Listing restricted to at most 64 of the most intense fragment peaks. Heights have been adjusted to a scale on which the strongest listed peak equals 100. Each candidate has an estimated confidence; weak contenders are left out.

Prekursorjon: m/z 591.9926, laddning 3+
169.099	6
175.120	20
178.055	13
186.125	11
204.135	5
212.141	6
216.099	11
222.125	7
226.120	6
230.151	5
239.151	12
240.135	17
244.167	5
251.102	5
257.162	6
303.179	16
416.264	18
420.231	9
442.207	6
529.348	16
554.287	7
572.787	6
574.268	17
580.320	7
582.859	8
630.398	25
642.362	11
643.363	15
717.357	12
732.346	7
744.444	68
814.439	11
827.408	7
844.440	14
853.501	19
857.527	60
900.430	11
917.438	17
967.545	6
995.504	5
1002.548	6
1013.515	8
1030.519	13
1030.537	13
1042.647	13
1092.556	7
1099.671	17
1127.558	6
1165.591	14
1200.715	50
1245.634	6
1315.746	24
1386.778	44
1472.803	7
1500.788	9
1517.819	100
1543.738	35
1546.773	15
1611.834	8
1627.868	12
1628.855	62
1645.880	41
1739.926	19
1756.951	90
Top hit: KQMADTGK(cam)LNTLLQR
Assignment confidence: very likely, 90%
Alternative assignments: none found
Elemental formula: C74H132N24O24S
Share of listed intensity explained: 63%
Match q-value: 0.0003
Source protein: Heterogeneous nuclear ribonucleoprotein U (HNRNPU, Q00839)
Location: 544-558
Taxon: Homo sapiens
Precursor neutral mass: 1772.956 Da
Stretches of unproven order: none
Assignments: 175.120 is y1 | 303.179 is y2 | 416.264 is y3 | 529.348 is y4 | 630.398 is y5 | 744.444 is y6 | 857.527 is y7 | 1042.647 is y8 | 1099.671 is y9 | 1200.715 is y10 | 1315.746 is y11 | 1386.778 is y12 | 1517.819 is y13 | 1645.880 is y14 | 257.162 is b2 | 574.268 is b5 | 732.346 is b7 | 1030.537 is b9 | 1245.634 is b11 | 1500.788 is y13-NH3 | 1627.868 is y14-H2O | 1628.855 is y14-NH3 | 814.439 is y14-H2O++ | 239.151 is b2-H2O | 240.135 is b2-NH3 | 900.430 is b8-NH3 | 1013.515 is b9-NH3 | 1127.558 is b10-NH3 | 1002.548 is a9 | 216.099 is int. NT

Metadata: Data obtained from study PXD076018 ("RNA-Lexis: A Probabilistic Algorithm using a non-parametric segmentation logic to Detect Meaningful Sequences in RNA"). This one is from Homo sapiens. The protease here was trypsin. Mass spectrometer: Orbitrap Exploris 480. These are deconvoluted peaks, so an ion of higher charge, the precursor included, can appear at its 1+ m/z.